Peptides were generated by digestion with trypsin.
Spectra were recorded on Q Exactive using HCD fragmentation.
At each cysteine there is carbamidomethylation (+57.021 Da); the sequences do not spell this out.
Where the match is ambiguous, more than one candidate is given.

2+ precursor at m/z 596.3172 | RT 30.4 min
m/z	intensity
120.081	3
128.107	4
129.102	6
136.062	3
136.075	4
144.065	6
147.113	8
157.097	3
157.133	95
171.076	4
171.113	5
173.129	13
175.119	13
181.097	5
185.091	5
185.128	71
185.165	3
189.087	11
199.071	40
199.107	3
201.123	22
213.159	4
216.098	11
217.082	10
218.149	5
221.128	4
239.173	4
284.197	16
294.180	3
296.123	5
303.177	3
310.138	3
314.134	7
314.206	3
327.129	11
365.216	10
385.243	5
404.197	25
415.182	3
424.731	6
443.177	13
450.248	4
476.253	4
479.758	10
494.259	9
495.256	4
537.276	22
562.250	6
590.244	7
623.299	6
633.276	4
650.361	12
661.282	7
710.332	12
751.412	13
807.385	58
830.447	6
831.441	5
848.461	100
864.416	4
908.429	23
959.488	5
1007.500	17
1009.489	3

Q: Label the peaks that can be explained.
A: 147.11 y(1) +K, 218.15 y(2) +A, 365.22 y(3) +F, 494.26 y(4) +E, 623.30 y(5) +E, 710.33 y(6) +S, 807.39 y(7) +P, 404.20 y(7)^2, 908.43 y(8) +T, 1007.50 y(9) +V, 185.13 b(2) +AI, 284.20 b(3) +V, 385.24 b(4) +T, 129.10 y(1)-H2O, 201.12 y(2)-NH3, 476.25 y(4)-H2O, 157.13 a(2), 157.10 internal PS-CO, 171.11 internal TP-CO, 181.10 internal TP-H2O, 185.09 internal PS, 185.17 internal IV-CO, 189.09 internal SE-CO, 199.07 internal SE-H2O, 199.11 internal TP, 213.16 internal IV, 217.08 internal SE, 296.12 internal PSE-H2O, 314.13 internal PSE, 314.21 internal IVT, 415.18 internal TPSE, 443.18 internal PSEE, 590.24 internal PSEEF, 661.28 internal PSEEFA, 120.08 F immonium

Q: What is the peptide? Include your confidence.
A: AIVTPSEEFAK
Confidence in the match: very strong, 99%
Other possibilities: n/a

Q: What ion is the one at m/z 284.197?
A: Peak m/z 284.197 -> b(3): the first 3 residues (AIV), charge 1+.